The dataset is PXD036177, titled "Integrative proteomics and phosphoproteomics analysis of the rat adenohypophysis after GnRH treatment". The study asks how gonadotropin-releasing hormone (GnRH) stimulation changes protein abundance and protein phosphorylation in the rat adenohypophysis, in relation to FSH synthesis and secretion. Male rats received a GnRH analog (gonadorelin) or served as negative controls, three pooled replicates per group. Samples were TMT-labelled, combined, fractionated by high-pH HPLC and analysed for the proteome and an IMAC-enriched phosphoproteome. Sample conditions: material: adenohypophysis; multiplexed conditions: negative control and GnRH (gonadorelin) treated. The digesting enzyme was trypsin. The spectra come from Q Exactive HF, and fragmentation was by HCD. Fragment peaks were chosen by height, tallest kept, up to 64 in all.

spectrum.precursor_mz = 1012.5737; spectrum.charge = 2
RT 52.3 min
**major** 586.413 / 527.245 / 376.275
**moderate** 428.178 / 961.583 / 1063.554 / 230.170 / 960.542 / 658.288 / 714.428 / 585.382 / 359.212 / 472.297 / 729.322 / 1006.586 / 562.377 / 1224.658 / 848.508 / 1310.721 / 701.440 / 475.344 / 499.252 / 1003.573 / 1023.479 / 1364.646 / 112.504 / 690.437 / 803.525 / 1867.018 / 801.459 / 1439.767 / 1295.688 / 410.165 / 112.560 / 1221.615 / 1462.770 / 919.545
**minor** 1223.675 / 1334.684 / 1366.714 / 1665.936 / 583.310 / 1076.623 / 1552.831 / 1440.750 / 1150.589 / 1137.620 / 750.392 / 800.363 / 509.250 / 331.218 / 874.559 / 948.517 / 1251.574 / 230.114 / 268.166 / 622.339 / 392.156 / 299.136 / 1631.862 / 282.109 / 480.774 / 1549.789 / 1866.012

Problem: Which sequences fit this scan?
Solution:
- (tmt)-ELLESFDSALQSVK(tmt) | confident, 99%

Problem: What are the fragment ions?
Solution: 376.28 is y1; 475.34 is y2; 562.38 is y3; 690.44 is y4; 803.53 is y5; 874.56 is y6; 961.58 is y7; 1076.62 is y8; 1223.68 is y9; 1310.72 is y10; 1439.77 is y11; 1552.83 is y12; 1665.94 is y13; 359.21 is b1; 472.30 is b2; 585.38 is b3; 714.43 is b4; 801.46 is b5; 948.52 is b6; 1063.55 is b7; 1150.59 is b8; 1221.62 is b9; 1334.68 is b10; 1462.77 is b11; 1549.79 is b12; 1631.86 is b13-NH3; 331.22 is a1; 1003.57 is parent-H2O++; 230.17 is whole tag

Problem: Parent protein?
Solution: E3 SUMO-protein ligase RanBP2 (Ranbp2, A0A8I5YC36), residues 257 to 270 (shared; other genes: 1).

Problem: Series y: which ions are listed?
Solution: y1, y2, y3, y4, y5, y6, y7, y8, y9, y10, y11, y12 and y13.

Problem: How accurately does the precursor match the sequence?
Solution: The deviation from the calculated m/z of 1012.5694 is +4.2 ppm.

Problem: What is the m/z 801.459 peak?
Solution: m/z 801.459 = b5; the first 5 residues (ELLES), charge 1+.